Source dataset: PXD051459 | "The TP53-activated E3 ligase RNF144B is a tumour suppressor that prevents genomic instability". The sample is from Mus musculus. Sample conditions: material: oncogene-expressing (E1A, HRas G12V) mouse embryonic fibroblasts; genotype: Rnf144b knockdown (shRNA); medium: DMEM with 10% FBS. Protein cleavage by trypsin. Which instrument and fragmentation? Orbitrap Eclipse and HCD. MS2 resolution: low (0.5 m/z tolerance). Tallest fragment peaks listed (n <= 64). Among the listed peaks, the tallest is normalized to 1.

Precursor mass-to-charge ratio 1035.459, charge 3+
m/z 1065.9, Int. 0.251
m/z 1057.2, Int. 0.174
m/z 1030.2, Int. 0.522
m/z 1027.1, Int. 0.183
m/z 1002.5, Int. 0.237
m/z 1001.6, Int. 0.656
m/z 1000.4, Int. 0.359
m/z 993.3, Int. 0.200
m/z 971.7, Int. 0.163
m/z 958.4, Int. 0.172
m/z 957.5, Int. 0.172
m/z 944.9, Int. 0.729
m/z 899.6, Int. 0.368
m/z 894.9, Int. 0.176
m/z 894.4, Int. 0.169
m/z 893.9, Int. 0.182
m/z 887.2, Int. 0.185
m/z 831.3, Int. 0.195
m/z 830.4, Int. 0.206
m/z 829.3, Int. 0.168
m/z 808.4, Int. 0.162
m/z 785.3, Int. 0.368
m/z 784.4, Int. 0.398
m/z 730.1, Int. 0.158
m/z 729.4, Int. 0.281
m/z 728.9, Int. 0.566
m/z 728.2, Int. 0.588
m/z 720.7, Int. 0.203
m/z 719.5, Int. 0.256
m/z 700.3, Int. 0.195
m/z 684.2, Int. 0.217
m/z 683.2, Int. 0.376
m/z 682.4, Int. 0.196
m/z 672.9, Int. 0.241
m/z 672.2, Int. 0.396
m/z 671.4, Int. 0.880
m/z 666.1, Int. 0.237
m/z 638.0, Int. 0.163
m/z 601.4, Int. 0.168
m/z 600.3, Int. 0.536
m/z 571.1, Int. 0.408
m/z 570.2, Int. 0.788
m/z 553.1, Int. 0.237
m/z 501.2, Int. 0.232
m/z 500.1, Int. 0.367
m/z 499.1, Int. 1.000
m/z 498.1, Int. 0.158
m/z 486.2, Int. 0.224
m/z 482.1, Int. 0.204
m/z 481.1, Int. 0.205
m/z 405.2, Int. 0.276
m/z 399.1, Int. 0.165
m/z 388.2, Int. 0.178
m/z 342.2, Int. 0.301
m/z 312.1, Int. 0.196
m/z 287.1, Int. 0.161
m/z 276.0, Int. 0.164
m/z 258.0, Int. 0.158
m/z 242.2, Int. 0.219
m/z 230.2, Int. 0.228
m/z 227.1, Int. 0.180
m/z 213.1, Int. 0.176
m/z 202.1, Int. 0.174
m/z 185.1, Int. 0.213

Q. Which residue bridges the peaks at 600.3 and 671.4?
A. The distance between the peaks is 71.1, which fits the residue mass of alanine (A), 71.0.

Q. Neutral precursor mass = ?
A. Using (m/z − 1.00728) × 3, the mass is 3103.355 Da.

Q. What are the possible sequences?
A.
1. QTGNDALFQELTGGGC[+57.0215]PEDNTDLANSSHR, 99%

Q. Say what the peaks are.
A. 312.1 is y(2); 486.2 is y(4); 600.3 is y(5); 671.4 is y(6); 784.4 is y(7); 899.6 is y(8); 1000.4 is y(9); 808.4 is y(14)(2+); 893.9 is y(17)(2+); 230.2 is b(2); 287.1 is b(3); 700.3 is b(7); 213.1 is b(2)-17; 682.4 is b(7)-18; 830.4 is b(8)-17; 957.5 is b(9)-18; 202.1 is a(2); 601.4 is y(5) isotope; 672.2 is y(6) isotope

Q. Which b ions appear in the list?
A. b2, b3 and b7.

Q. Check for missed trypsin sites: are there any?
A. Missed cleavages: none.

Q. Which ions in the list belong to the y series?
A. y2, y4, y5, y6, y7, y8, y9, y14 and y17.